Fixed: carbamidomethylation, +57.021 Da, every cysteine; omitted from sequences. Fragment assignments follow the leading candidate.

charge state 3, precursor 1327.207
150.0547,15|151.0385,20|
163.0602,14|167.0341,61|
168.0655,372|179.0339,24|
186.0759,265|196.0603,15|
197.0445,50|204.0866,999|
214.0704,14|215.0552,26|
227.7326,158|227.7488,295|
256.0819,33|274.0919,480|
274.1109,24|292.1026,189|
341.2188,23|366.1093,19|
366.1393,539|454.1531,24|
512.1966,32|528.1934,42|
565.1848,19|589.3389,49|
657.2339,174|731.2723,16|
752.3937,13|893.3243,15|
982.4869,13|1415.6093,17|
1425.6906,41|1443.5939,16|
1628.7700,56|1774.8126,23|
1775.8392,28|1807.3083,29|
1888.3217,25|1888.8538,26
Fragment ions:
589.3389  y5+
752.3937  y6+
982.4869  y8+
168.0655  HexNAc-2H2O
186.0759  HexNAc-H2O
204.0866  HexNAc
274.0919  NeuAc-H2O
292.1026  NeuAc
366.1393  HexHexNAc
512.1966  HexHexNAcFuc
528.1934  Hex2HexNAc
657.2339  HexHexNAcNeuAc
1425.6906  Y0+
1628.7700  Y1+
1774.8126  Y1+Fuc+
Candidate: N(HexNAc5Hex5Fuc1NeuAc2)ESLETYPLTMK, 90%
Mods: an N-glycan of composition HexNAc5Hex5Fuc1NeuAc2 on N1
Theoretical neutral mass: 3978.5955 Da
Bonds covered: 3 of 11
Residues the ladder does not order: N1-L4, E5-T6, P8-K12

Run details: Digestion enzyme: trypsin. Acquired with HCD fragmentation.